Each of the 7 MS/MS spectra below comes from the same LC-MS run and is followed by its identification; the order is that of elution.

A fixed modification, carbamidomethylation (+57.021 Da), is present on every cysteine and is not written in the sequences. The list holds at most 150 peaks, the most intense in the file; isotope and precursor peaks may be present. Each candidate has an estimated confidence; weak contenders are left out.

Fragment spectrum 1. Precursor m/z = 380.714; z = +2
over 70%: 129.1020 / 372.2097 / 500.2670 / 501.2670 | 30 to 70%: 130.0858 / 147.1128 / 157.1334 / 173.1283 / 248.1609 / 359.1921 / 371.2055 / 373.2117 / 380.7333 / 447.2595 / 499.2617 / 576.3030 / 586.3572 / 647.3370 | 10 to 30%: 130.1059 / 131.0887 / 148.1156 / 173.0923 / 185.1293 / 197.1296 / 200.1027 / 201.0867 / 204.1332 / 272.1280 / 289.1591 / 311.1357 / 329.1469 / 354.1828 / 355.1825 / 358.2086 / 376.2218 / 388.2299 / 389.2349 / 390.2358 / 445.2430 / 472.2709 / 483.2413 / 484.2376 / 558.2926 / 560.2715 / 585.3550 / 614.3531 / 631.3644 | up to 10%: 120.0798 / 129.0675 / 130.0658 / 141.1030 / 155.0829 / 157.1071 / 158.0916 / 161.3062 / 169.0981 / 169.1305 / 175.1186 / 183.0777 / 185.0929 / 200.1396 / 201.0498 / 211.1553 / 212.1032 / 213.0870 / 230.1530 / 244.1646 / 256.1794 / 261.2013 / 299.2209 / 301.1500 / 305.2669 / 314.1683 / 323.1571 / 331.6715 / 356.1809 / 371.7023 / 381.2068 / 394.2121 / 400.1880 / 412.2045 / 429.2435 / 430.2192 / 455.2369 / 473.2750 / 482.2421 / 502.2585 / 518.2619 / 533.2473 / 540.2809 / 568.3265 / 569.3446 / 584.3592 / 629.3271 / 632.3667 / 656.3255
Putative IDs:
- LAEAQTK, confident
Elemental formula: C32H57N9O12
Backbone bonds with an ion: 6 of 6
Assignments: 129.10 y1-H2O, 130.09 y1-NH3, 130.11 y1-H2O isotope, 131.09 y1-NH3 isotope, 147.11 y1, 148.12 y1 isotope, 157.13 a2, 185.13 b2, 230.15 y2-H2O, 248.16 y2, 301.15 int(AQT), 311.14 int(EAQ-H2O), 314.17 b3, 329.15 int(EAQ), 358.21 y3-H2O, 359.19 y3-NH3, 371.70 precursor-H2O 2+, 376.22 y3, 429.24 y4-H2O, 447.26 y4, 558.29 y5-H2O, 576.30 y5, 629.33 y6-H2O, 647.34 y6

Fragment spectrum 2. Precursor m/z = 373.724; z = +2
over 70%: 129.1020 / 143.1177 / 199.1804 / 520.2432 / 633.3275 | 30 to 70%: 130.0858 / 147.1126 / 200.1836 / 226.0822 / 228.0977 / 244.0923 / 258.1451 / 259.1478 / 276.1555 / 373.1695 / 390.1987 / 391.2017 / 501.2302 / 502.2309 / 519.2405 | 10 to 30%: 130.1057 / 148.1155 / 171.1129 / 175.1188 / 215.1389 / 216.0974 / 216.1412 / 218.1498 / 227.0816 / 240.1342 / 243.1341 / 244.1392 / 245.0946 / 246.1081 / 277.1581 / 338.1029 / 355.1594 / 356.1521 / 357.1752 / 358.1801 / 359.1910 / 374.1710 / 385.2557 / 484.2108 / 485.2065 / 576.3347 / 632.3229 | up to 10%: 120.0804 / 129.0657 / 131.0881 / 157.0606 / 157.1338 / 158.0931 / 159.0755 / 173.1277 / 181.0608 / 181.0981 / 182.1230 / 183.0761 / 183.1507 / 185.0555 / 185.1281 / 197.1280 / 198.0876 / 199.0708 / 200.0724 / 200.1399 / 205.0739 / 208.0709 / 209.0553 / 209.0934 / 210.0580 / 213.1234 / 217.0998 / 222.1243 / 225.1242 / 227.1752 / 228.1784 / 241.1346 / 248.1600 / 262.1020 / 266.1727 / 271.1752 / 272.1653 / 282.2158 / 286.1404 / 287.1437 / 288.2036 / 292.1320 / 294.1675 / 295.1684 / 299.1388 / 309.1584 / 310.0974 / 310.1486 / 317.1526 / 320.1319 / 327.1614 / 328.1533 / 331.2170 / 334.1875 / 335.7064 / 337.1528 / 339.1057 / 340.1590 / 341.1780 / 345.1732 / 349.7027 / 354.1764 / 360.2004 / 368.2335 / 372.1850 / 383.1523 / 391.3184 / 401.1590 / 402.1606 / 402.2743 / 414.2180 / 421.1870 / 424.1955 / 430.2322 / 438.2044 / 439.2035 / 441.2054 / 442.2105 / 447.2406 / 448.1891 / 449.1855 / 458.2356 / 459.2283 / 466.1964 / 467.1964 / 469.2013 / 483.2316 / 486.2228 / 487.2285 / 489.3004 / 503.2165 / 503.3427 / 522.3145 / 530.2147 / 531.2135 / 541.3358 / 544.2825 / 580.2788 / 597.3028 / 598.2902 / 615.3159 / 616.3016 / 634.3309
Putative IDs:
- AVSSAIAK, probable
Elemental formula: C32H59N9O11
Backbone bonds with an ion: 5 of 7
Source protein: Talin-1 (Tln1, P26039)
Location: 1097-1104
Organism: Mus musculus
Assignments: 129.10 y1-H2O, 130.09 y1-NH3, 130.11 y1-H2O isotope, 131.09 y1-NH3 isotope, 143.12 a2, 147.11 y1, 148.12 y1 isotope, 171.11 b2, 200.14 y2-H2O, 218.15 y2, 228.10 int(SSA-H2O), 240.13 b3-H2O, 246.11 int(SSA), 258.15 b3, 345.17 b4, 359.19 int(SSAI), 402.27 y4, 489.30 y5, 576.33 y6

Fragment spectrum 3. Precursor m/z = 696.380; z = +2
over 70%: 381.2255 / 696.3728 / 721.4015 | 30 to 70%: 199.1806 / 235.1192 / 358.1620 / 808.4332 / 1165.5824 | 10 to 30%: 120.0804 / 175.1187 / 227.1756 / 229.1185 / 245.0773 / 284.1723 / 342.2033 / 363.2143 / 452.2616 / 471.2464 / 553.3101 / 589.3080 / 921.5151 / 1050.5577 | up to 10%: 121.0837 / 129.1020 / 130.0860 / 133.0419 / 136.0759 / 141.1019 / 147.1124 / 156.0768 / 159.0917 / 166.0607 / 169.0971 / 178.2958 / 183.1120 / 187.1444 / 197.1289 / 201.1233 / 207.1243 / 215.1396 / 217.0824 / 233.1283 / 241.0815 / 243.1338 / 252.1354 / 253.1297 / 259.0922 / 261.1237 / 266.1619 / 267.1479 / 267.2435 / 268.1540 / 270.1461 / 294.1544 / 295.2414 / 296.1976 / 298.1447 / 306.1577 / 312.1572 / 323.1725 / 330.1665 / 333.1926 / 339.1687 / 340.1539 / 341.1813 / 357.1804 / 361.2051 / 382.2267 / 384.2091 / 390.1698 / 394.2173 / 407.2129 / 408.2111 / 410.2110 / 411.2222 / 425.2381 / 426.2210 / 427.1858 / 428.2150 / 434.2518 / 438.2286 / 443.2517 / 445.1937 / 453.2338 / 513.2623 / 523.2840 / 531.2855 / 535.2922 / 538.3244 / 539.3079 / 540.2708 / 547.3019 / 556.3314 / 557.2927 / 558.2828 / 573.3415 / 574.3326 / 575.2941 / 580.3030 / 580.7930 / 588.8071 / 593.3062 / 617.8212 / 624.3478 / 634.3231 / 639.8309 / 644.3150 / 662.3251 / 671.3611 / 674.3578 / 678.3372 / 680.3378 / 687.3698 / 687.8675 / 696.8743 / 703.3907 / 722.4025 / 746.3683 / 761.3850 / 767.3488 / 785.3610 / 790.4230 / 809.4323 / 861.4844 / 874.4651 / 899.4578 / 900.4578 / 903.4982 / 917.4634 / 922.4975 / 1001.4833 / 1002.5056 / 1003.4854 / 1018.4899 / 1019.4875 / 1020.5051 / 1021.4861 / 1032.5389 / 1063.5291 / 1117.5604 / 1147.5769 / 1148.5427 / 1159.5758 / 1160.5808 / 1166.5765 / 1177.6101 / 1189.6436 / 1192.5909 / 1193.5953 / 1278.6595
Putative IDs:
- LLDELSPATAPHK, confident
Elemental formula: C62H102N16O20
Backbone bonds with an ion: 12 of 12
Source protein: Ferrochelatase, mitochondrial (Fech, P22315)
Location: 145-157
Organism: Mus musculus
Assignments: 129.10 y1-H2O, 130.09 y1-NH3, 141.10 int(PA-CO), 147.11 y1, 169.10 int(PA), 183.11 int(LS-H2O), 199.18 a2, 201.12 int(LS), 207.12 int(PH-CO), 215.14 int(EL-CO), 217.08 int(DE-CO), 227.18 b2, 229.12 int(LD), 235.12 int(PH), 243.13 int(EL), 245.08 int(DE), 252.14 int(PAT-H2O), 266.16 y2-H2O, 267.15 y2-NH3, 268.15 y2-NH3 isotope, 270.15 int(PAT), 284.17 y2, 306.16 int(APH), 312.16 int(ELS-H2O), 330.17 int(ELS), 341.18 int(PATA), 342.20 b3, 358.16 int(LDE), 361.21 y7 2+, 363.21 y3-H2O, 381.23 y3, 382.23 y3 isotope, 434.25 y4-H2O, 443.25 a4, 445.19 int(DELS), 452.26 y4, 453.23 b4-H2O, 471.25 b4, 553.31 y5, 575.29 int(PATAPH), 624.35 y6, 671.36 b6, 687.37 precursor-H2O 2+, 687.87 precursor-H2O 2+ isotope, 703.39 y7-H2O, 721.40 y7, 722.40 y7 isotope, 790.42 y8-H2O, 808.43 y8, 809.43 y8 isotope, 903.50 y9-H2O, 921.52 y9, 922.50 b9-H2O, 1032.54 y10-H2O, 1050.56 y10, 1147.58 y11-H2O, 1165.58 y11, 1166.58 y11 isotope, 1278.66 y12

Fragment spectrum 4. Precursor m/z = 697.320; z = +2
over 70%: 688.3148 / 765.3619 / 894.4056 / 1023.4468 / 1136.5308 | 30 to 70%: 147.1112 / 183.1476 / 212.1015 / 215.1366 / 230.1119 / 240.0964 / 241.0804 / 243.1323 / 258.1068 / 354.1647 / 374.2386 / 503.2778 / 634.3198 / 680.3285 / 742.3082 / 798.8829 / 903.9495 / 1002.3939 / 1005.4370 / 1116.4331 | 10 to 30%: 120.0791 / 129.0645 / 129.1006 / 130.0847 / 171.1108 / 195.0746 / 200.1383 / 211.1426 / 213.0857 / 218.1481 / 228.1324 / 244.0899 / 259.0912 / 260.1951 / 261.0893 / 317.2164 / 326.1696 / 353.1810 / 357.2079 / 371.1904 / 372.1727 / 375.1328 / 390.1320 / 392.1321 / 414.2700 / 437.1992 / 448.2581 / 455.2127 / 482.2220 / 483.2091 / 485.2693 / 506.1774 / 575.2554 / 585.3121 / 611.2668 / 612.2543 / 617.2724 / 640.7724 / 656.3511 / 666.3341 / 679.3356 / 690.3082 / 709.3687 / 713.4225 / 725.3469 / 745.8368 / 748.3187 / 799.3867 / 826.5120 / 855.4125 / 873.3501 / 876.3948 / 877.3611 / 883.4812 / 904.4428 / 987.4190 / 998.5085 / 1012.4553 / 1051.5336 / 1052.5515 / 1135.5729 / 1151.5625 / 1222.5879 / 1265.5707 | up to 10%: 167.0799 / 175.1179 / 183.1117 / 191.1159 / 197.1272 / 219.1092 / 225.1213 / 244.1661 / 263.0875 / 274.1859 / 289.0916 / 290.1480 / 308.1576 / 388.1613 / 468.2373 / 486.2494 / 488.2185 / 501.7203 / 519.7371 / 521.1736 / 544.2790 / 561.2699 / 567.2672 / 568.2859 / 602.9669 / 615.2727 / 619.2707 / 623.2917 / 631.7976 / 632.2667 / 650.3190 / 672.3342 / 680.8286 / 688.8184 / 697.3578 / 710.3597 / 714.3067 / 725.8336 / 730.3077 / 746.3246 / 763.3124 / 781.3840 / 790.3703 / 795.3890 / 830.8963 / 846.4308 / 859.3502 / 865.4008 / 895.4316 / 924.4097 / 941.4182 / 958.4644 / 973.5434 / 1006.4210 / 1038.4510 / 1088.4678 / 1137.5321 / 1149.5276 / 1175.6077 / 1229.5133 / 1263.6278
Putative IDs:
- QELEEMMENLK, confident
Elemental formula: C57H96N14O22S2
Backbone bonds with an ion: 10 of 10
Source protein: UDP-glucuronosyltransferase (Ugt1a5, B2RT14)
Location: 83-93
Organism: Mus musculus
Assignments: 129.10 y1-H2O, 130.08 y1-NH3, 147.11 y1, 200.14 int(NL-CO), 215.14 int(EL-CO), 225.12 int(EL-H2O), 228.13 int(NL), 230.11 a2, 240.10 b2-H2O, 241.08 b2-NH3, 243.13 int(EL), 244.09 int(EN), 258.11 b2, 259.09 int(EE), 260.20 y2, 261.09 int(EM), 263.09 int(MM), 353.18 b3-H2O, 354.16 b3-NH3, 357.21 y3-NH3, 371.19 b3, 372.17 int(ELE), 374.24 y3, 375.13 int(MEN), 390.13 int(EEM), 392.13 int(EMM), 482.22 b4-H2O, 483.21 b4-NH3, 485.27 y4-H2O, 486.25 y4-NH3, 488.22 int(MENL), 503.28 y4, 521.17 int(EEMM), 611.27 b5-H2O, 612.25 b5-NH3, 634.32 y5, 688.31 precursor-H2O 2+, 688.82 precursor-H2O 2+ isotope, 742.31 b6-H2O, 765.36 y6, 873.35 b7-H2O, 876.39 y7-H2O, 894.41 y7, 1002.39 b8-H2O, 1005.44 y8-H2O, 1006.42 y8-NH3, 1023.45 y8, 1116.43 b9-H2O, 1136.53 y9, 1137.53 y9 isotope, 1229.51 b10-H2O, 1265.57 y10

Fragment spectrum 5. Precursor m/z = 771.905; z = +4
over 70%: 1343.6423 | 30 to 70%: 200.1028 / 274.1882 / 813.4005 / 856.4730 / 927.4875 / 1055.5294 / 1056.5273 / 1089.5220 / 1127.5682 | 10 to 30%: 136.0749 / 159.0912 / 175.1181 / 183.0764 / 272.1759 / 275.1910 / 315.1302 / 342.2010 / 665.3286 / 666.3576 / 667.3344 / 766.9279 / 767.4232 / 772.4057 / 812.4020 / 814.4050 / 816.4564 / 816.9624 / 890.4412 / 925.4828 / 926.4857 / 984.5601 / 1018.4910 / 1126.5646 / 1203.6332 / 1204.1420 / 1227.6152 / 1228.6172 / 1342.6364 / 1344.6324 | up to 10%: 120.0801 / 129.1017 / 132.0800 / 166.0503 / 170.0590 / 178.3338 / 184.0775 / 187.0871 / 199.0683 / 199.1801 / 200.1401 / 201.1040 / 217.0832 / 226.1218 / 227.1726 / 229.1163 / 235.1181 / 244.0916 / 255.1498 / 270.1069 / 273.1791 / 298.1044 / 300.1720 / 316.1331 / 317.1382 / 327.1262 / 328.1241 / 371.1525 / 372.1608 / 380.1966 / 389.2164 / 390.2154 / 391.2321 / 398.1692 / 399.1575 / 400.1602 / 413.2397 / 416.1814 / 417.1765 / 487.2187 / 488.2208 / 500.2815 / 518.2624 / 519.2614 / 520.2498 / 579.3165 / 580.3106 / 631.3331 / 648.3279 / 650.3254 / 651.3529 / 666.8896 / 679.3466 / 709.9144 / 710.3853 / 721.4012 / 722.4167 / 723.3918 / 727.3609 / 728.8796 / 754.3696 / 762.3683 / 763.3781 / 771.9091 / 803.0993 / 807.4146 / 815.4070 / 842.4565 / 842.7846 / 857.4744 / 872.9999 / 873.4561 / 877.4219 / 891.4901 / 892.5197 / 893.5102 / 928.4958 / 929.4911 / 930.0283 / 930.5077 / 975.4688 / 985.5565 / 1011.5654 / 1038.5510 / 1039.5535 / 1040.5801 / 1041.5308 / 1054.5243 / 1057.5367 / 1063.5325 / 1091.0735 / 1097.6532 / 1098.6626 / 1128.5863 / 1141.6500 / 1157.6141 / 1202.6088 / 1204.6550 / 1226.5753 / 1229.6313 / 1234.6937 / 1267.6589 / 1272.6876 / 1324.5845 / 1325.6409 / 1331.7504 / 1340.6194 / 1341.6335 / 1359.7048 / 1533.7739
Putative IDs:
- WILEHPESAYNLVNSPHLKPAWVLDR, confident
Elemental formula: C144H214N38O38
Backbone bonds with an ion: 14 of 25
Source protein: Glycogen debranching enzyme (Agl, F8VPN4)
Location: 227-252
Organism: Mus musculus
Assignments: 136.07 imm(Y), 159.09 imm(W), 175.12 y1, 272.18 a2, 273.18 a2 isotope, 300.17 b2, 679.35 b5, 709.91 y12 2+, 727.36 b12 2+, 766.93 y13 2+, 767.42 y13 2+ isotope, 771.91 precursor 4+, 816.46 y14 2+, 816.96 y14 2+ isotope, 856.47 y7, 857.47 y7 isotope, 873.00 y15 2+, 877.42 b15 2+, 930.03 y16 2+, 984.56 y8, 985.56 y8 isotope, 1011.57 y17 2+, 1038.55 y18-NH3 2+, 1063.53 b9, 1097.65 y9, 1098.66 y9 isotope, 1203.63 y21 2+, 1204.14 y21 2+ isotope, 1226.58 b10, 1234.69 y10, 1331.75 y11, 1340.62 b11
Likely co-fragmented peptide: AQDTAELFFEDVR/2 at m/z 770.87, with 200.10 b2, 274.19 y2, 315.13 b3, 389.22 y3, 416.18 b4, 487.22 b5, 665.33 y5, 925.48 y7, 1054.52 y8, 1341.63 y11

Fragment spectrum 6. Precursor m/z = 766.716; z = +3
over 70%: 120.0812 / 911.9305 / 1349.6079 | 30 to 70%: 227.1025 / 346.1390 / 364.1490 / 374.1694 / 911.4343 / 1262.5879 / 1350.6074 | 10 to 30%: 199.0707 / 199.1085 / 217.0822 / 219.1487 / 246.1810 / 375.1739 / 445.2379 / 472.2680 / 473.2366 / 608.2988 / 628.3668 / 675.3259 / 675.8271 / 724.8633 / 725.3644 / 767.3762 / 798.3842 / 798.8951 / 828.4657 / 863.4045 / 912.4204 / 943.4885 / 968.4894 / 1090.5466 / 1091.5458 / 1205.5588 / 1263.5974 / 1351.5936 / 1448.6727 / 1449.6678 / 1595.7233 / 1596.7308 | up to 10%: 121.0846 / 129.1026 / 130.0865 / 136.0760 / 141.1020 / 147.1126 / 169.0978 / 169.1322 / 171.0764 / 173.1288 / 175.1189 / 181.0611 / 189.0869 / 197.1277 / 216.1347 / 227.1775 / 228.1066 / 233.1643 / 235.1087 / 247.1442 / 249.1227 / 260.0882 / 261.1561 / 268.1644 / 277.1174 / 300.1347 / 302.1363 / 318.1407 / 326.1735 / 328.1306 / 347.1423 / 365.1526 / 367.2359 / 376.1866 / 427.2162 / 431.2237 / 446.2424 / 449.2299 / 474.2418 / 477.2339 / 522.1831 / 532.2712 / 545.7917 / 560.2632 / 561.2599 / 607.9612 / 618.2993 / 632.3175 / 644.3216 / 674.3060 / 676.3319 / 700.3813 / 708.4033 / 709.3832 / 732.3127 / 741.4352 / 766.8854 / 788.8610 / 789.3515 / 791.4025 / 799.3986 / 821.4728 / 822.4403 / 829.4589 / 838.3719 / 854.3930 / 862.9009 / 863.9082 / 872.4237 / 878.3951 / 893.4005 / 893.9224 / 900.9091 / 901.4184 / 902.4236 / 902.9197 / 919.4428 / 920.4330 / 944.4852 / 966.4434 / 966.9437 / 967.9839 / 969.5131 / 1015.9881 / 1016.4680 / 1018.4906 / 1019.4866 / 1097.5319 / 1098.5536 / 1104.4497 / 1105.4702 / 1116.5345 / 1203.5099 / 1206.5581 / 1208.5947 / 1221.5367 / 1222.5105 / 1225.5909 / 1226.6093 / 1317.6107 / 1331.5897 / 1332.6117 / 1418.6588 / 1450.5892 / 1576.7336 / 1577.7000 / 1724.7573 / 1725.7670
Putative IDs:
- ESFLPEFVSGDFDSIRPEVK, probable
Elemental formula: C105H156N24O34
Backbone bonds with an ion: 12 of 19
Source protein: Thiamine pyrophosphokinase 1 (Tpk1, Q9R0M5)
Location: 61-80
Organism: Mus musculus
Assignments: 120.08 imm(F), 121.08 imm(F) isotope, 130.09 y1-NH3, 147.11 y1, 189.09 a2, 199.07 b2-H2O, 217.08 b2, 246.18 y2, 346.14 b3-H2O, 347.14 b3-H2O isotope, 364.15 b3, 365.15 b3 isotope, 374.17 int(PEF), 375.17 int(PEF) isotope, 445.24 int(SFLP), 446.24 int(SFLP) isotope, 472.27 y4, 473.24 int(PEFV), 474.24 int(PEFV) isotope, 477.23 b4, 545.79 y9 2+, 560.26 int(PEFVS), 628.37 y5, 675.33 y12 2+, 675.83 y12 2+ isotope, 676.33 y12 2+ 2nd isotope, 724.86 y13 2+, 725.36 y13 2+ isotope, 798.38 y14 2+, 854.39 y15-NH3 2+, 862.90 y15 2+, 863.40 y15 2+ isotope, 863.91 y15 2+ 2nd isotope, 902.92 y16-NH3 2+, 911.43 y16 2+, 911.93 y16 2+ isotope, 967.98 y17 2+, 968.49 y17 2+ isotope, 1018.49 b9-H2O, 1019.49 b9-H2O isotope, 1332.61 y12-NH3

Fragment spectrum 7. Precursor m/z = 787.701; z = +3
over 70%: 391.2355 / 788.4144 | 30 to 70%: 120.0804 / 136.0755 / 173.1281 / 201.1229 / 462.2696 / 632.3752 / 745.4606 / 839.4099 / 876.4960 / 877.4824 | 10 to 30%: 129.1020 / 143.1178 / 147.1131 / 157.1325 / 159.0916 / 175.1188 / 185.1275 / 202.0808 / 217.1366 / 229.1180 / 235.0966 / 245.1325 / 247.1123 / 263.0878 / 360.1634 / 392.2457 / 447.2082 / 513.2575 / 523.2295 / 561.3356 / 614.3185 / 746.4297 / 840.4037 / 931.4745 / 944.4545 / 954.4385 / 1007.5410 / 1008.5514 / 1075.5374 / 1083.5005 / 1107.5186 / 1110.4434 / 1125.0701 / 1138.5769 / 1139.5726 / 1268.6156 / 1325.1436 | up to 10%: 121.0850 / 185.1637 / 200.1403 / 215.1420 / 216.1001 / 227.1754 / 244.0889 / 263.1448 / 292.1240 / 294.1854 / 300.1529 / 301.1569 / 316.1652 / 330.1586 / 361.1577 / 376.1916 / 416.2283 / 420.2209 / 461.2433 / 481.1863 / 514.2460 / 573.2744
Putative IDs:
- IDMYADGTQDLMMMIAVAPFK, confident
Elemental formula: C104H165N23O31S4
Backbone bonds with an ion: 14 of 20
Source protein: Glutathione S-transferase A4 (Gsta4, P24472)
Location: 92-112
Organism: Mus musculus
Assignments: 120.08 imm(F), 121.09 imm(F) isotope, 129.10 y1-H2O, 136.08 imm(Y), 147.11 y1, 157.13 int(IA-CO), 185.13 int(IA), 201.12 a2, 217.14 int(LM-CO), 229.12 b2, 245.13 int(LM), 263.09 int(MM), 294.19 y2, 316.17 int(APF), 360.16 b3, 391.24 y3, 447.21 int(MMIA), 462.27 y4, 523.23 b4, 561.34 y5, 632.38 y6, 745.46 y7, 876.50 y8, 1007.54 y9, 1008.55 y9 isotope, 1110.44 b10, 1138.58 y10, 1139.57 y10 isotope

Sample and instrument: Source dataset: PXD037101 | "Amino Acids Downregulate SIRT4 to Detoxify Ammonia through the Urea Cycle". Organism: Mus musculus. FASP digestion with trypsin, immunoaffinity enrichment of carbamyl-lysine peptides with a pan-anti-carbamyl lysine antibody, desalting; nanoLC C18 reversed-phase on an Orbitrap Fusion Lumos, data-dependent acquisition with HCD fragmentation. Conditions of this sample: material: liver; extract: carbamyl-lysine peptide immunoenrichment. Cleaved with trypsin. The spectra come from Orbitrap Fusion Lumos, and fragmentation was by HCD.